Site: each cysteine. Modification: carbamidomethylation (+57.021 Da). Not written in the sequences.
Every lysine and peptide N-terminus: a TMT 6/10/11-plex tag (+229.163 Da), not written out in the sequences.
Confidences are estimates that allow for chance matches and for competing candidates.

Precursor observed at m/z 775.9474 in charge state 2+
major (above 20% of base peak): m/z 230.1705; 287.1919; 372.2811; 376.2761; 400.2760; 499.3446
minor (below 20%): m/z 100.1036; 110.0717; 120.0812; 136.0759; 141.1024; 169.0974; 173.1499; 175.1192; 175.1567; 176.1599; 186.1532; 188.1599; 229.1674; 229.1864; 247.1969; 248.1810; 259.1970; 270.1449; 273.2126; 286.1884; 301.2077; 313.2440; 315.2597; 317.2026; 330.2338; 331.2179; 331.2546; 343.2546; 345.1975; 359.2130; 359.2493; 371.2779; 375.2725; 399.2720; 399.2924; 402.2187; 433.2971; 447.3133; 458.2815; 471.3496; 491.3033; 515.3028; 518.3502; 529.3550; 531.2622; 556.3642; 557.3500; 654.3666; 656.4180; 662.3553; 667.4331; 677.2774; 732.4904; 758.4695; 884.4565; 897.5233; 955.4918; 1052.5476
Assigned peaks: 376.2761 y1 +K, 491.3033 y2 +D, 654.3666 y3 +Y, 884.4565 y5 +TE, 955.4918 y6 +A, 1052.5476 y7 +P, 287.1919 b1 +G, 400.2760 b2 +L, 499.3446 b3 +V, 667.4331 b5 +PA, 897.5233 b7 +TE, 359.2493 y1-NH3, 259.1970 a1, 372.2811 a2, 471.3496 a3, 141.1024 int. PA-CO, 169.0974 int. PA, 270.1449 int. PAT, 677.2774 int. PATEYD, 136.0759 immonium Y, 230.1705 cleaved tag
Leading candidate: GLVPATEYDK (99%)
Chemical formula: C65[13C]8H117N13[15N]2O21
Calculated mass: 1549.8758 Da
Error: +2.9 ppm
Bonds covered: 8 of 9
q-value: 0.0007
Order not fixed by the main ion series: T6-E7

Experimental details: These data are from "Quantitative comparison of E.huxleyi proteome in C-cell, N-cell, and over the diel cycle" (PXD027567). Species of origin: Emiliania huxleyi. Peptides were produced with trypsin as the protease. Instrument and fragmentation method: Q Exactive HF, HCD.